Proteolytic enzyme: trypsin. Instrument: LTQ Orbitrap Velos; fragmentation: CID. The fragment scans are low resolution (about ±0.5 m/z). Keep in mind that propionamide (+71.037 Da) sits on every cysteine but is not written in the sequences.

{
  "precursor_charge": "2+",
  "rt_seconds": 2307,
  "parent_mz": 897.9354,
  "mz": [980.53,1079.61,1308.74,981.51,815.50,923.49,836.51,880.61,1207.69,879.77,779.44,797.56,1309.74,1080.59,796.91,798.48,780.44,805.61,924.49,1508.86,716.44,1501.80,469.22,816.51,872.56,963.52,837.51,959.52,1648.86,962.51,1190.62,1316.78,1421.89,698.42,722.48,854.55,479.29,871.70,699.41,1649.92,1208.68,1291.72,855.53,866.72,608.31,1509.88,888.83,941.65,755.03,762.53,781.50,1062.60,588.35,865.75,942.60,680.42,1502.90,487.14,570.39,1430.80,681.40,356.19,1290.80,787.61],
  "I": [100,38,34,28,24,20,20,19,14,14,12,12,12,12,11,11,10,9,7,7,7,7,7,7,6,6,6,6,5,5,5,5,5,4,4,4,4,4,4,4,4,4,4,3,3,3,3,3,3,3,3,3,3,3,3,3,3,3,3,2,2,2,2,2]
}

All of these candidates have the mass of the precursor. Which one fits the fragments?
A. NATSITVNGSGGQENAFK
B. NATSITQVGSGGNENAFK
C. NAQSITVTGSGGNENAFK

(B)

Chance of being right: 99%
Fragment assignments:
- 356.19: b4-H2O
- 479.29: y4
- 570.39: b6-H2O
- 588.35: b6
- 608.31: y5
- 698.42: b7-H2O
- 716.44: b7
- 722.48: y6
- 755.03: y15(2+)
- 762.53: y7-NH3
- 779.44: y7
- 787.61: a8
- 797.56: b8-H2O
- 805.61: y16(2+)
- 815.50: b8
- 816.51: b8 M+1
- 836.51: y8
- 837.51: y8 M+1
- 854.55: b9-H2O
- 872.56: b9
- 923.49: y9
- 924.49: y9 M+1
- 941.65: b10-H2O
- 959.52: b10
- 962.51: y10-H2O
- 963.52: y10-NH3
- 980.53: y10
- 981.51: y10 M+1
- 1062.60: y11-NH3
- 1079.61: y11
- 1080.59: y11 M+1
- 1190.62: y12-NH3
- 1207.69: y12
- 1208.68: y12 M+1
- 1290.80: y13-H2O
- 1291.72: y13-NH3
- 1308.74: y13
- 1309.74: y13 M+1
- 1316.78: b14
- 1421.89: y14
- 1430.80: b15
- 1501.80: b16
- 1502.90: b16 M+1
- 1508.86: y15
- 1509.88: y15 M+1
- 1648.86: b17
- 1649.92: b17 M+1